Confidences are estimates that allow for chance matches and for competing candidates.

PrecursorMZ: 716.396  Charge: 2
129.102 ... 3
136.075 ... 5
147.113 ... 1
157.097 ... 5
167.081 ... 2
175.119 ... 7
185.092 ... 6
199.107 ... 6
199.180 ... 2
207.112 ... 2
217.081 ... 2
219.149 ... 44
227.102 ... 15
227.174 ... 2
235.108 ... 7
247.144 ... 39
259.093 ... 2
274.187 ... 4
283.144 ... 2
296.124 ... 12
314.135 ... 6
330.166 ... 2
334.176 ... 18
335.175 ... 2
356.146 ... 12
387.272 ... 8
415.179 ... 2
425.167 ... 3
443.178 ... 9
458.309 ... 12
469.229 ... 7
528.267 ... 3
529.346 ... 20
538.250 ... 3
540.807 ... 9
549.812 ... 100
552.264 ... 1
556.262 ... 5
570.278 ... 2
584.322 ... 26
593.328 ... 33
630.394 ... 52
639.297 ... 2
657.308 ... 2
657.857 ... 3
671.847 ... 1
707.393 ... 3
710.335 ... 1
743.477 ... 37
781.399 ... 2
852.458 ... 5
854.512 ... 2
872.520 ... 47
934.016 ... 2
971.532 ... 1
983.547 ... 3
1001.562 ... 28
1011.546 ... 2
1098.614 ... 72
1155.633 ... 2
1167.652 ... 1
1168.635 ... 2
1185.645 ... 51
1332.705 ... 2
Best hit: VFSPEELTAALVR, probability 0.99
PTMs: none
Molecular formula: C65H106N16O20
Matched intensity: 92%
Cleavages seen: 12 of 12
Species: Enterocloster citroniae
Identified fragments: 157.097 = int SP-CO; 167.081 = int SP-H2O; 175.119 = y1; 185.092 = int SP; 199.107 = int PE-CO; 207.112 = int FS-CO; 219.149 = a2; 227.102 = int PE; 235.108 = int FS; 247.144 = b2; 259.093 = int EE; 274.187 = y2; 296.124 = int SPE-H2O; 314.135 = int SPE; 334.176 = b3; 356.146 = int PEE; 387.272 = y3; 443.178 = int SPEE; 458.309 = y4; 469.229 = int PEEL; 529.346 = y5; 540.807 = y10-H2O 2+; 549.812 = y10 2+; 570.278 = int PEELT; 584.322 = y11-H2O 2+; 593.328 = y11 2+; 630.394 = y6; 657.857 = y12-H2O 2+; 707.393 = p-H2O 2+; 743.477 = y7; 854.512 = y8-H2O; 872.520 = y8; 983.547 = y9-H2O; 1001.562 = y9; 1098.614 = y10; 1185.645 = y11; 1332.705 = y12

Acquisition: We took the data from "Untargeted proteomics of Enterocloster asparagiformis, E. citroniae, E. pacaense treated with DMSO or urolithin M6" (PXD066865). Experimental condition: material: cell lysate; treatment: vehicle (DMSO); time: 4 h. Protease used: trypsin. MS/MS acquired on Orbitrap Fusion.